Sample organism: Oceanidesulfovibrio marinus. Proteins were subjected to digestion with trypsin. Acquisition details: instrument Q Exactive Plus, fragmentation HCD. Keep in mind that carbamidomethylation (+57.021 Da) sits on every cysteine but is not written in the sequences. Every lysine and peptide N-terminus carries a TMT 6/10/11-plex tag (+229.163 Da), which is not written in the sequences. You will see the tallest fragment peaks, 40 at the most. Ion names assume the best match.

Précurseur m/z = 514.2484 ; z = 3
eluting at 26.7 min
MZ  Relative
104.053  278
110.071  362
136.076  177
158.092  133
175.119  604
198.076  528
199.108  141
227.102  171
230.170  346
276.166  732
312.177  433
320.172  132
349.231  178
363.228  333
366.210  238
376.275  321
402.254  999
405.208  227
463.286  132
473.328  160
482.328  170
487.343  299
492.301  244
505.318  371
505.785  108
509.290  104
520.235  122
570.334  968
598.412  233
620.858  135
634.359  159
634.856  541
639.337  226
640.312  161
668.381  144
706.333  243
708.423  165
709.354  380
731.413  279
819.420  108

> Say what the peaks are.
175.119 is y1 +R; 312.177 is y2 +H; 640.312 is y5 +NVD; 492.301 is b2 +VY; 639.337 is b3 +M(+15.99); 158.092 is y1-NH3; 104.053 is Imm-M; 110.071 is Imm-H; 136.076 is Imm-Y; 230.170 is intact tag

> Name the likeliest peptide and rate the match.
{"VYM(+15.99)MMNVDHR": "very high, 98%"}

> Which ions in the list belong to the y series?
y1, y2 and y5.